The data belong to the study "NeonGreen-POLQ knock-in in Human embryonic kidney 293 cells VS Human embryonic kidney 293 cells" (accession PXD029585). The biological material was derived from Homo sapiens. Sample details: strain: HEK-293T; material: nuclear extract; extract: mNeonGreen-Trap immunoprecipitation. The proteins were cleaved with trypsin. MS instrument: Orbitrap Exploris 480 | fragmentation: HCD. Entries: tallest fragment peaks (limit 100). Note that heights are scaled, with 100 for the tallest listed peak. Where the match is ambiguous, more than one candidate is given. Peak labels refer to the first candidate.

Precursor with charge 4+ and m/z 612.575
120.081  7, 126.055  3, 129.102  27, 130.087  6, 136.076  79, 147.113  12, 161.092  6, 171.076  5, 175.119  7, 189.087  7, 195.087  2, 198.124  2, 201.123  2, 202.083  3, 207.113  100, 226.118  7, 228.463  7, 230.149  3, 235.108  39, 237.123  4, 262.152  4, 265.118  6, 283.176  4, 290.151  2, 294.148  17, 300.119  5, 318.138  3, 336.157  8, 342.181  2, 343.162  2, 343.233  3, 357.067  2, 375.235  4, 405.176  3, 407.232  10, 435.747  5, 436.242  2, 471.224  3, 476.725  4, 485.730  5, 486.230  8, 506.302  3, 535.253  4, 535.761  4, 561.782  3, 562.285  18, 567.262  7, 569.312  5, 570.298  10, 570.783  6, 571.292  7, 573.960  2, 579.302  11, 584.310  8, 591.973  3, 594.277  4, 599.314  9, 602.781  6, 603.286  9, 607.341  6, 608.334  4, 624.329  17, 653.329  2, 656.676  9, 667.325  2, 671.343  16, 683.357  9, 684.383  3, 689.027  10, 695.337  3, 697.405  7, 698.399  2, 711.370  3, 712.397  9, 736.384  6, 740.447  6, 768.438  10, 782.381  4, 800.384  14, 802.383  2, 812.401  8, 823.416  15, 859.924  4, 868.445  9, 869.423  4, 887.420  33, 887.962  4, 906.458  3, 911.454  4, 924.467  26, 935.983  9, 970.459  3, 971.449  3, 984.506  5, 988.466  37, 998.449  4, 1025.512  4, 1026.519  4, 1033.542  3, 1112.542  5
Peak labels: y1 (175.119); y2 (262.152); y3 (375.235); y5 (569.312); y6 (683.357); y6²⁺ (342.181); y7 (812.401); y9 (1025.512); y10 (1112.542); y16²⁺ (868.445); y16³⁺ (579.302); b4 (486.230); b5 (599.314); b6 (712.397); y16-NH3²⁺ (859.924); b2-H2O²⁺ (120.081); b4-NH3²⁺ (235.108); y9+i (1026.519)
Likeliest peptide: KQNDIIPGKNNLSNVENGHLSR, probability 99%
PTMs: none
Calculated mass: 2446.2677 Da
From protein: SMC5-SMC6 complex localization factor protein 2 (SLF2, Q8IX21)
Location: 291-312
Order not shown by the fragments: K1-D4, P7-L12, N14-V15, G18-H19
Looks chimeric with: AYTSETYLM(+15.99)K, 2+, precursor 611.79. Ions: y1 (147.113); y2 (294.148); b3 (336.157); y3 (407.232); y4 (570.298); y5 (671.343); y6 (800.384); y7 (887.420); y8 (988.466)